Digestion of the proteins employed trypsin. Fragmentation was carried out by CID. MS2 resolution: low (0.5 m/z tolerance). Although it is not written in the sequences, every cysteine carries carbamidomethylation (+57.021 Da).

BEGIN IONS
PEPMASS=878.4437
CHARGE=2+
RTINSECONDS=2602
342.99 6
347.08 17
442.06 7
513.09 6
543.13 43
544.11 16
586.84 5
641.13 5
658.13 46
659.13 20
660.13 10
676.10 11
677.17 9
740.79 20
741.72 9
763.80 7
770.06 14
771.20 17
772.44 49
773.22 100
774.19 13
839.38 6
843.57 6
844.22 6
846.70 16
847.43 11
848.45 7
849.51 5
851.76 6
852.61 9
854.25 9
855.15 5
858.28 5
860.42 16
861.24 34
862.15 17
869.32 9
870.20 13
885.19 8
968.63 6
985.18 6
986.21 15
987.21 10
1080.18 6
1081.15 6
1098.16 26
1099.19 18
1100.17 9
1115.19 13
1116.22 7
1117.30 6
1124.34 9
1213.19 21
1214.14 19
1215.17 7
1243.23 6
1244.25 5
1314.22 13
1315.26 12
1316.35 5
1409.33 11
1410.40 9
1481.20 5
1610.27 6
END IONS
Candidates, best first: {"NVEVAQETNLDPVAEK": "99%"}
PTMs: none | Chemical formula: C74H122N20O29 | Precursor error: +2.4 ppm | Bonds covered: 10 of 15 | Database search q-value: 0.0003 | Neutral mass: 1754.873 Da
Matched peaks: 658.13 y(6), 543.13 y(5), 1098.16 b(10), 1213.19 b(11), 659.13 y(6) iso1, 1214.14 b(11) iso1, 1099.19 b(10) iso1, 771.20 y(7), 347.08 y(3), 544.11 y(5) iso1, 986.21 y(9), 770.06 b(7), 1115.19 y(10), 1314.22 y(12), 1315.26 y(12) iso1, 1409.33 b(13), 987.21 y(9) iso1, 1410.40 b(13) iso1, 854.25 b(8)-NH3, 869.32 p-H2O²⁺, 885.19 y(8), 442.06 b(4), 1116.22 y(10) iso1, 513.09 b(5), 1243.23 y(11), 342.99 b(3), 985.18 b(9), 1080.18 b(10)-H2O, 1244.25 y(11) iso1, 855.15 b(8)-NH3 iso1